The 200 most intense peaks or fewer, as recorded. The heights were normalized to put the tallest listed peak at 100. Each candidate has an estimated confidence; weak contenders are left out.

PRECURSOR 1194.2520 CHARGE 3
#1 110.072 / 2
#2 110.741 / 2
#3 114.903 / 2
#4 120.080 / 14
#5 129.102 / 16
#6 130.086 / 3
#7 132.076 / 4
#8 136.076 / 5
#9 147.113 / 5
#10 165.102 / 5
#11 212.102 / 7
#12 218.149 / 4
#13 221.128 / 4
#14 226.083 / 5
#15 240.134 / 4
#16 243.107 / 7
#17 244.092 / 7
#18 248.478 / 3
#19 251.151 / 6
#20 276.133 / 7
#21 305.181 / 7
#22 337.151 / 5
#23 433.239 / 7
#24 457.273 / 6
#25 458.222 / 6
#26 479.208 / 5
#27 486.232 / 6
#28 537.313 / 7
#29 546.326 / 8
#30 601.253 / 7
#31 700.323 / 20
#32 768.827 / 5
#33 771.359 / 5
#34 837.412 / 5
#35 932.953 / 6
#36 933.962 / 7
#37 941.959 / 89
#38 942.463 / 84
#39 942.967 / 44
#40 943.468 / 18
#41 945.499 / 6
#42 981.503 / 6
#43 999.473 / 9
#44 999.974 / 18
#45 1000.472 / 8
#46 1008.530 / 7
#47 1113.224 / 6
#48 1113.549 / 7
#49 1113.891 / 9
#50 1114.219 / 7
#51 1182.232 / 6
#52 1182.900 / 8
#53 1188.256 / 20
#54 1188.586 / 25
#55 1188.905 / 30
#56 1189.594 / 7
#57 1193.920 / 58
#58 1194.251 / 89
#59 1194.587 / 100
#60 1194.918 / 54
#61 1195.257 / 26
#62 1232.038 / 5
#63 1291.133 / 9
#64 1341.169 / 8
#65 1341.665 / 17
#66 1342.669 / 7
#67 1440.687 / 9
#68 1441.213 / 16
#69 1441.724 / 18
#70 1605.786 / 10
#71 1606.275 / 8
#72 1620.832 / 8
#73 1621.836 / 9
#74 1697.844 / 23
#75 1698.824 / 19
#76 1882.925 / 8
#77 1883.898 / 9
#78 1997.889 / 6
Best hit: NQKDDVAQTDLLQIDPNFGSKEDFDSLLQSAK selected as M+1 75%; NQKDDVAQTDLLQ[Deamidated]IDPNFGSKEDFDSLLQSAK 15%
Protein: Amino acid transporter heavy chain SLC3A2 (SLC3A2, P08195); Location: 267-298; Precursor neutral mass: 3579.734 Da (M+1 peak)
Annotated peaks (best match): 147.11 [y1+], 218.15 [y2+], 305.18 [y3+], 433.24 [y4+], 546.33 [y5+], 1008.53 [y9+], 1882.93 [y17+], 941.96 [y17++], 999.47 [y18++], 1341.17 [y24++], 1440.69 [y26++], 1113.22 [y30+++], 243.11 [b2+], 486.23 [b4+], 601.25 [b5+], 700.32 [b6+], 771.36 [b7+], 1341.67 [b12+], 1697.84 [b15+], 129.10 [y1-H2O+], 130.09 [y1-NH3+], 932.95 [y17-H2O++], 226.08 [b2-NH3+], 1188.26 [parent-NH3+++], 1193.92 [parent+++], 212.10 [PN internal], 458.22 [KDDV internal], 120.08 [immonium F], 942.46 [y17++ isotope], 942.97 [y17++ 2nd isotope], 943.47 [y17++ 3rd isotope], 999.97 [y18++ isotope], 1000.47 [y18++ 2nd isotope], 1113.55 [y30+++ isotope], 1113.89 [y30+++ 2nd isotope], 1114.22 [y30+++ 3rd isotope], 1188.59 [parent-NH3+++ isotope], 1194.25 [parent+++ isotope], 1194.59 [parent+++ 2nd isotope], 1194.92 [parent+++ 3rd isotope], 1342.67 [b12+ isotope]

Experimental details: Taxonomy: Homo sapiens. Enzyme: trypsin. Peptides were fragmented with HCD.